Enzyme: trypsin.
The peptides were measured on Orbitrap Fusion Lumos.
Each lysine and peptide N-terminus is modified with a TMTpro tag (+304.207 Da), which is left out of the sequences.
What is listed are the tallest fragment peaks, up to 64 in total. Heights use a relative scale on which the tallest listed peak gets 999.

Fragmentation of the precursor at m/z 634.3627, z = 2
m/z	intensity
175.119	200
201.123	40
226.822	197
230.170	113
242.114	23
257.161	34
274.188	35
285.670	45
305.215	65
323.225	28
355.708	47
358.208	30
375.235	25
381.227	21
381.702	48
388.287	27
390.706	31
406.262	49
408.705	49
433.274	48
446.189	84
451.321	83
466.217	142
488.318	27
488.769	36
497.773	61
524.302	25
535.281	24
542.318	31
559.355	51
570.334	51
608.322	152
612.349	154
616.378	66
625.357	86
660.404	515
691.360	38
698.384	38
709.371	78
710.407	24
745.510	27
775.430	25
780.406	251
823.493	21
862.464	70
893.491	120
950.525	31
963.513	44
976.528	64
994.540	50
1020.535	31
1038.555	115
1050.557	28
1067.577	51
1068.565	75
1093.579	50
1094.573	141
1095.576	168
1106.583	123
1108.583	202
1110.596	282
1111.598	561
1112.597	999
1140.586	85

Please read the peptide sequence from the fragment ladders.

The precursor has m/z 634.3627 and charge 2+, which gives a neutral mass of 1266.711 Da.

With water plus a proton (19.018) as the starting point, the y ladder from the C-terminus reads:
y1 175.119: +156.101 = R
y2 274.188: +99.069 = V
y3 375.235: +101.047 = T
y4 488.318: +113.083 = L/I
y5 559.355: +71.037 = A
y6 660.404: +101.049 = T
y7 775.430: +115.026 = D
y8 862.464: +87.034 = S
Step from the final y ion to the whole peptide (MH+): 405.25 = T with the terminal +304.21

b fragments, read from the N-terminus, starting with one proton (1.007):
b1 406.262: +405.255 = T with the terminal +304.21
b3 608.322: +202.060 = a gap (could be A + M, or C + V, or D + S, in either order)
b4 709.371: +101.049 = T
b5 780.406: +71.035 = A
b6 893.491: +113.085 = L/I
b7 994.540: +101.049 = T
MH+ minus water minus the last b ion: 255.17 = a gap (could be R + V, in either order)

Match = TSDTALTVR, mass (calc.) = 1266.710 Da. The masses do not tell L from I, so that choice is not read from the ladders.

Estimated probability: 0.99
Labelled peaks:
y1+ 175.119
y2-NH3+ 257.161
y2+ 274.188
intact tag 305.215
y3-NH3+ 358.208
y3+ 375.235
b1+ 406.262
y4+ 488.318
y5+ 559.355
b3+ 608.322
p-H2O++ 625.357
y6+ 660.404
b4-H2O+ 691.360
b4+ 709.371
y7+ 775.430
b5+ 780.406
y8+ 862.464
b6+ 893.491
b7-H2O+ 976.528
b7+ 994.540